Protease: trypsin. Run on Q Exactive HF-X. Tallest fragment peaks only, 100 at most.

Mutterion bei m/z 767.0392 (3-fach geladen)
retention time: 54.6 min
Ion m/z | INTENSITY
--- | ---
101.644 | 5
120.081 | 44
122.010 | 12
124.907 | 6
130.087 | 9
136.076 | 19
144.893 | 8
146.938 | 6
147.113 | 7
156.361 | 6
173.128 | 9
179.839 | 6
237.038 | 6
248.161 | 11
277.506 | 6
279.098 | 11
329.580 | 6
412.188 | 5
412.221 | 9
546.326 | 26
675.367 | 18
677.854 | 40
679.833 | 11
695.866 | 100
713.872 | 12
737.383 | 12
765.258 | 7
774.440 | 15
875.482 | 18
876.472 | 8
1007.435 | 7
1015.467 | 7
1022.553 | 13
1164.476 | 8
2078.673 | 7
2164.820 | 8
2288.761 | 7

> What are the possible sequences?
NPLSDPLYDC[Methylthio]IFTVEGAGLTK (0.99)

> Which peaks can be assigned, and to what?
120.081 imm. F, 546.326 y6, 136.076 imm. Y, 675.367 y7, 875.482 y9, 774.440 y8, 1022.553 y10, 737.383 b7, 279.098 int YD, 248.161 y2, 412.221 b4, 130.087 y1-NH3, 1164.476 b10, 1015.467 b9, 147.113 y1

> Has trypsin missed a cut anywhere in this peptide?
It has none.

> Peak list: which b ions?
b4, b7, b9 and b10.

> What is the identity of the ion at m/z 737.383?
That peak, m/z 737.383, is b7: the first 7 residues (NPLSDPL), charge 1+.